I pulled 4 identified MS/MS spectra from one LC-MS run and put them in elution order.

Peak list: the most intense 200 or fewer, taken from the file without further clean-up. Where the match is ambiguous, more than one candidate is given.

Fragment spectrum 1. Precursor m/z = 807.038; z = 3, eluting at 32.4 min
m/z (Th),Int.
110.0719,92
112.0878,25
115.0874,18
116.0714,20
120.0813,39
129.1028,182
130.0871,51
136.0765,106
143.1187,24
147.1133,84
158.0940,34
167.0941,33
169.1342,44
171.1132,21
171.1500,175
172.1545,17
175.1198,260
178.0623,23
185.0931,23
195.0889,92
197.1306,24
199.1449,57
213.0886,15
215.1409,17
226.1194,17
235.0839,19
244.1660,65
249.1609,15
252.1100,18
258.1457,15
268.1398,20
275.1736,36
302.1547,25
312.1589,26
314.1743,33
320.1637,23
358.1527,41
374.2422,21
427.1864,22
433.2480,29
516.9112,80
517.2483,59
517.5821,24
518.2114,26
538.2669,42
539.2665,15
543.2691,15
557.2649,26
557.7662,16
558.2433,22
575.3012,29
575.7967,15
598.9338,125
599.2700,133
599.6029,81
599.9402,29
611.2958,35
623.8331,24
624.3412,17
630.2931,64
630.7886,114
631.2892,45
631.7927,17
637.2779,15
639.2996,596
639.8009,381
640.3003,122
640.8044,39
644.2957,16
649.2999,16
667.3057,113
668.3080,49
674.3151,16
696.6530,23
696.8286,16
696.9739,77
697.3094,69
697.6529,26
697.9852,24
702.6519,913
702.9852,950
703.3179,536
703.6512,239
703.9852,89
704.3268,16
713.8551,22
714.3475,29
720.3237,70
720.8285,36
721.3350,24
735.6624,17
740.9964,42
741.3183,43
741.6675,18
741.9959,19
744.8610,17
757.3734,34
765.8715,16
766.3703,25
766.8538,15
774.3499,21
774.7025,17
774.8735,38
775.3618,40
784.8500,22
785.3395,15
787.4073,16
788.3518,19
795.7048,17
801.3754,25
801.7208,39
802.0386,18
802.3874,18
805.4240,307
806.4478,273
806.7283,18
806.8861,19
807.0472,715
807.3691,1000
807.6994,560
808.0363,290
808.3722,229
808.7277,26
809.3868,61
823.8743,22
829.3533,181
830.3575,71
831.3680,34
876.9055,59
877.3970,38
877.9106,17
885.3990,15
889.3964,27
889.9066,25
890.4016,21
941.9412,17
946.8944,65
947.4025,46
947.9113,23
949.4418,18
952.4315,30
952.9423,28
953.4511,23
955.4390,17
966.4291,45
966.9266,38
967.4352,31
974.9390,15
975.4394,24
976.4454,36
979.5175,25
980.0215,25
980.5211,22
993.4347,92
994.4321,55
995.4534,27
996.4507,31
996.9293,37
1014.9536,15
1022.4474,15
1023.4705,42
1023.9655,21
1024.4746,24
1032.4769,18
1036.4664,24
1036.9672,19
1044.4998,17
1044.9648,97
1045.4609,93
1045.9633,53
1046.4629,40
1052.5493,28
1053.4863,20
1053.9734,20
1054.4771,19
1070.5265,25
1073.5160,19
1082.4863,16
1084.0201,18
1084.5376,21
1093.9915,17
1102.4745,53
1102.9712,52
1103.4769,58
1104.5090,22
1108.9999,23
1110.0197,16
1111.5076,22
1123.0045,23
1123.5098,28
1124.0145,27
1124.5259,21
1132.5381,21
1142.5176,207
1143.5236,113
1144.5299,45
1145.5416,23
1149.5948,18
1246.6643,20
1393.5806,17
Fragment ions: 175.1198 y1; 538.2669 y4; 667.3057 y5; 993.4347 y8; 639.2996 y10++; 774.8735 y12++; 1053.4863 y17++; 702.6519 y17+++; 740.9964 y18+++; 199.1449 b2; 314.1743 b3; 1142.5176 b10; 713.8551 b12++; 876.9055 b15++; 1014.9536 b17++; 1123.0045 b19++; 158.0940 y1-NH3; 649.2999 y5-H2O; 975.4394 y8-H2O; 630.2931 y10-H2O++; 630.7886 y10-NH3++; 765.8715 y12-H2O++; 823.8743 y13-NH3++; 889.3964 y14-NH3++; 946.8944 y15-NH3++; 996.4507 y16-NH3++; 1044.9648 y17-NH3++; 1102.4745 y18-NH3++; 171.1500 a2; 801.3754 precursor-NH3+++; 312.1589 int. VDP; 427.1864 int. DPVD; 112.0878 Imm-R-NH3; 120.0813 Imm-F; 172.1545 a2 iso1; 539.2665 y4 iso1; 631.2892 y10-NH3++ iso1; 631.7927 y10-NH3++ iso2; 639.8009 y10++ iso1; 640.3003 y10++ iso2; 640.8044 y10++ iso3; 668.3080 y5 iso1; 702.9852 y17+++ iso1; 703.3179 y17+++ iso2; 703.6512 y17+++ iso3; 766.3703 y12-H2O++ iso1; 947.4025 y15-NH3++ iso1; 947.9113 y15-NH3++ iso2; 994.4321 y8 iso1; 1045.4609 y17-NH3++ iso1; 1045.9633 y17-NH3++ iso2; 1046.4629 y17-NH3++ iso3; 1102.9712 y18-NH3++ iso1; 1103.4769 y18-NH3++ iso2; 1123.5098 b19++ iso1; 1124.0145 b19++ iso2; 1124.5259 b19++ iso3; 1143.5236 b10 iso1; 1144.5299 b10 iso2; 1145.5416 b10 iso3
Suggested sequence: VVDPVDMDRDQRPNDEFSER, high, 90%

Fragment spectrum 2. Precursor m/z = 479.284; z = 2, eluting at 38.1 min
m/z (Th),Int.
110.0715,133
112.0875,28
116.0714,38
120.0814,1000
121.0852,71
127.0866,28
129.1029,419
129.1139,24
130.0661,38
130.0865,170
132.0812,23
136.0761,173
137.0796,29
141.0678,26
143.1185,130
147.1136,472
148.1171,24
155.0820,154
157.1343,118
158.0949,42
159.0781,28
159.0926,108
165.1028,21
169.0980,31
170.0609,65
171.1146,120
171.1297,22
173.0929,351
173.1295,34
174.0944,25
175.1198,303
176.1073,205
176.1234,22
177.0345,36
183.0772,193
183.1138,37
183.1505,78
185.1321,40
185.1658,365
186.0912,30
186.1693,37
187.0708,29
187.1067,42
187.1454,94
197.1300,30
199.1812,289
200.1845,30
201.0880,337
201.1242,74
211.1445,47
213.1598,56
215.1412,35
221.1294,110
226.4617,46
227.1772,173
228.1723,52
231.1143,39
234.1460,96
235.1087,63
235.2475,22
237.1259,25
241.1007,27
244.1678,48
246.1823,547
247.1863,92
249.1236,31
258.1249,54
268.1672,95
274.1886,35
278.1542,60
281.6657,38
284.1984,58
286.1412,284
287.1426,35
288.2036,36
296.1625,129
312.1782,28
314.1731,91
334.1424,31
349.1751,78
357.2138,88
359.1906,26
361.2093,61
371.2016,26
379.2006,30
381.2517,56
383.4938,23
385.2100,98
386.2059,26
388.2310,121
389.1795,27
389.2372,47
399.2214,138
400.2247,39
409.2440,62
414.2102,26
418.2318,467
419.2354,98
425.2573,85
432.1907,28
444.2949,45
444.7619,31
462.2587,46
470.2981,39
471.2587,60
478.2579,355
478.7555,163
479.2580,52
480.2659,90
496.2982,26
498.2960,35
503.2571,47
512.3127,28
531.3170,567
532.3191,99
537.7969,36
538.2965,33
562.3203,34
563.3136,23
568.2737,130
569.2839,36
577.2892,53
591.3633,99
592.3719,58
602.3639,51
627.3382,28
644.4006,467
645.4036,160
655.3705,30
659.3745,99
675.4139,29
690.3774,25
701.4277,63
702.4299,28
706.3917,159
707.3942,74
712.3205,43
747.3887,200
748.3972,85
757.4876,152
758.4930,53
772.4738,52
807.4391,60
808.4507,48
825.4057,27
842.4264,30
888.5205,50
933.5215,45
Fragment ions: 147.1136 y1; 246.1823 y2; 361.2093 y3; 418.2318 y4; 531.3170 y5; 644.4006 y6; 757.4876 y7; 201.0880 b2; 314.1731 b3; 129.1029 y1-H2O; 130.0865 y1-NH3; 228.1723 y2-H2O; 183.0772 b2-H2O; 296.1625 b3-H2O; 409.2440 b4-H2O; 173.0929 a2; 284.1984 int. LIG; 286.1412 int. IGD; 385.2100 int. IGDV; 148.1171 y1 iso1; 174.0944 a2 iso1; 247.1863 y2 iso1; 287.1426 int. IGD iso1; 419.2354 y4 iso1; 532.3191 y5 iso1; 645.4036 y6 iso1; 758.4930 y7 iso1
Suggested sequence: EAILIGDVK, very high, 99%

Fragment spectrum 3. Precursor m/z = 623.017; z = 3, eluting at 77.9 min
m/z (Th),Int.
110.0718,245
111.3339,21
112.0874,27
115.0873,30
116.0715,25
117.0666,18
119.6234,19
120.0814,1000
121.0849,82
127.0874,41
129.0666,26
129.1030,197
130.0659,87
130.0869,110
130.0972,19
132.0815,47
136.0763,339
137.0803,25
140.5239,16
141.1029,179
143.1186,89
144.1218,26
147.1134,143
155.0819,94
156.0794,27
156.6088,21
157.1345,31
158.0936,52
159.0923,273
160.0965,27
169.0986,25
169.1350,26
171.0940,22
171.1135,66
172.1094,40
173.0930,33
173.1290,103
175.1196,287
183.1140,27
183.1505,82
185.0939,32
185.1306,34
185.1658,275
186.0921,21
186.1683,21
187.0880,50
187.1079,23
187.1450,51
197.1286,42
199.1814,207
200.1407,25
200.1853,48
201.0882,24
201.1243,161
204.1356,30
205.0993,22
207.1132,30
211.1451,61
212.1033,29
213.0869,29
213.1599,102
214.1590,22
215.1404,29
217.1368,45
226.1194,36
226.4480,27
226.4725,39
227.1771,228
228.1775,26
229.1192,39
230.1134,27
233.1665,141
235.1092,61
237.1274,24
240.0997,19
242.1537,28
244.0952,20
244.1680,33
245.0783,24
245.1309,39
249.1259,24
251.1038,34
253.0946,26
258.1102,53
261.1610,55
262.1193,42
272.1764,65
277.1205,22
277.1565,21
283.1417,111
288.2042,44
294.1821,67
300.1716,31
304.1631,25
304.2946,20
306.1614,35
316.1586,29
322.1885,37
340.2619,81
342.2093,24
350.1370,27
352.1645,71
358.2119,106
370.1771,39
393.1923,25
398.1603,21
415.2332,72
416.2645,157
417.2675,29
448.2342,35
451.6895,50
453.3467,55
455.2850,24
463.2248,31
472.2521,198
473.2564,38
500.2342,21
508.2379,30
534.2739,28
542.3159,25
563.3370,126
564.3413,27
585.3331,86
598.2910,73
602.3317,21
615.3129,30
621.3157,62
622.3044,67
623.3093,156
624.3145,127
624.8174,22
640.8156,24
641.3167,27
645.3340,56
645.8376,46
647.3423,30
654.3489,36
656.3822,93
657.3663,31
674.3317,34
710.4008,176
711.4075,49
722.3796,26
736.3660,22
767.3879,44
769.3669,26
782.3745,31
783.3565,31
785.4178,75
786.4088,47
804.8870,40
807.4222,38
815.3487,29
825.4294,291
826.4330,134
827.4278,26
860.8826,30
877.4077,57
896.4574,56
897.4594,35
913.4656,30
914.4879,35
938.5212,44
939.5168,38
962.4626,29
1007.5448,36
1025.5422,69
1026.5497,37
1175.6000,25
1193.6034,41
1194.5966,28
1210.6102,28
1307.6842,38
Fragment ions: 147.1134 y1; 204.1356 y2; 261.1610 y3; 358.2119 y4; 415.2332 y5; 472.2521 y6; 585.3331 y7; 656.3822 y8; 785.4178 y9; 913.4656 y10; 227.1771 b2; 340.2619 b3; 453.3467 b4; 129.1030 y1-H2O; 130.0869 y1-NH3; 187.1079 y2-NH3; 171.0940 y4-NH3++; 896.4574 y10-NH3; 448.2342 y10-H2O++; 199.1814 a2; 212.1033 int. GGP; 242.1537 int. ALG; 159.0923 Imm-W; 160.0965 Imm-W iso1; 200.1853 a2 iso1; 473.2564 y6 iso1; 897.4594 y10-NH3 iso1
Suggested sequence: ILILIDSWQEALGGPGGK, very high, 99%
Further peaks fit a co-eluting peptide: IVDSFPGQSIDFFGALR, charge 3, m/z 623.65; its peaks: 175.1196 y1; 213.1599 b2; 288.2042 y2; 416.2645 y4; 563.3370 y5; 710.4008 y6; 825.4294 y7; 938.5212 y8; 1025.5422 y9; 1307.6842 y12

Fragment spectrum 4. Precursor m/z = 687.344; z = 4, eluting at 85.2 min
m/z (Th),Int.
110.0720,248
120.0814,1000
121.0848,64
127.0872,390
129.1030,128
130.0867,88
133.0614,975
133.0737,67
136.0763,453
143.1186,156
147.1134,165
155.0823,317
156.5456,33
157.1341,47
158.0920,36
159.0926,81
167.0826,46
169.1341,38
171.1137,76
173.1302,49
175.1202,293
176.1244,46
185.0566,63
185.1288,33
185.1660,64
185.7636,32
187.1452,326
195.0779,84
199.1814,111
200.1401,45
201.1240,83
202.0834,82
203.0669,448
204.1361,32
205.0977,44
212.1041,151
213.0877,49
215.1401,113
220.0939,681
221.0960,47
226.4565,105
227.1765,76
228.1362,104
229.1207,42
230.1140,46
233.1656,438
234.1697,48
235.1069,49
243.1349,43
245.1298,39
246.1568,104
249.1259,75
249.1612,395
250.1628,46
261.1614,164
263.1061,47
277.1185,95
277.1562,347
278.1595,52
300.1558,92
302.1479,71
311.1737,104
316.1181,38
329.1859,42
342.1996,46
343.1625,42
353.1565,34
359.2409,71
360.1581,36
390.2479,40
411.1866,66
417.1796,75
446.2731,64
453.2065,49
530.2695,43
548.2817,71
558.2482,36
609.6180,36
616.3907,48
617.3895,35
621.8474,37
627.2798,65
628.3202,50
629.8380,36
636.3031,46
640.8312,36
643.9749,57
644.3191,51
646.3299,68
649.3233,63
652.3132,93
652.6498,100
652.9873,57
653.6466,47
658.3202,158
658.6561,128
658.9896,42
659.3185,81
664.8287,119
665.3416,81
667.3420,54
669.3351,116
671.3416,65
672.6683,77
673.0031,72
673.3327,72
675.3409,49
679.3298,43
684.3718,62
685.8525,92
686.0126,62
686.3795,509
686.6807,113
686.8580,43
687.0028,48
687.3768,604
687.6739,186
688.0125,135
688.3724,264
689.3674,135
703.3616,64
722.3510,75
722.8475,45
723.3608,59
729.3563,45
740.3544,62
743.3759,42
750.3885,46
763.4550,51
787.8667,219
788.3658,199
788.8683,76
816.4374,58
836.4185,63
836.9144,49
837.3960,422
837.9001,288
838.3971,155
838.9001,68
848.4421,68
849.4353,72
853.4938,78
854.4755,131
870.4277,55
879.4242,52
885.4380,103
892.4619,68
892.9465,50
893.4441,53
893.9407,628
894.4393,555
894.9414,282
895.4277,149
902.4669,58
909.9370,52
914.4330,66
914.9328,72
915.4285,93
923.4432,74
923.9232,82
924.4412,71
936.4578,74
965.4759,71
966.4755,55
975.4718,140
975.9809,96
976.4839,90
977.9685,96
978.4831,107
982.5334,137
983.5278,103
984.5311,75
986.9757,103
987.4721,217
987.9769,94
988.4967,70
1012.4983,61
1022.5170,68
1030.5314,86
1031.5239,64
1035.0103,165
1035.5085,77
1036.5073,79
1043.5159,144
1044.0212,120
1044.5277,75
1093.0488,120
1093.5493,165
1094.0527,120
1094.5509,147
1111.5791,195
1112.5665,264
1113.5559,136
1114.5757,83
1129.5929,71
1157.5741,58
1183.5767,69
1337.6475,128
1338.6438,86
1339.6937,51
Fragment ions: 133.0614 y1; 220.0939 y2; 155.0823 b2; 302.1479 b3; 417.1796 b4; 885.4380 b8; 1022.5170 b9; 1337.6475 b12; 669.3351 b12++; 879.4242 b15++; 936.4578 b16++; 986.9757 b17++; 658.3202 b17+++; 1043.5159 b18++; 1093.0488 b19++; 202.0834 y2-H2O; 203.0669 y2-NH3; 627.2798 b6-NH3; 740.3544 b7-NH3; 870.4277 b15-H2O++; 977.9685 b17-H2O++; 1035.0103 b18-NH3++; 127.0872 a2; 311.1737 int. NTI-H2O; 329.1859 int. NTI; 343.1625 int. DNL; 353.1565 int. HNT; 360.1581 int. PFD; 110.0720 Imm-H; 120.0814 Imm-F; 159.0926 Imm-W; 121.0848 Imm-F iso1; 221.0960 y2 iso1; 658.6561 b17+++ iso1; 658.9896 b17+++ iso2; 659.3185 b17+++ iso3; 987.4721 b17++ iso1; 987.9769 b17++ iso2; 1035.5085 b18-NH3++ iso1; 1044.0212 b18++ iso1; 1044.5277 b18++ iso2; 1093.5493 b19++ iso1; 1094.0527 b19++ iso2; 1094.5509 b19++ iso3; 1338.6438 b12 iso1
Suggested sequence: GPFDNLLQHLSDPWHNTIVQTLSN, very high, 99%

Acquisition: The sample was digested using trypsin. MS2 fragmentation method: HCD.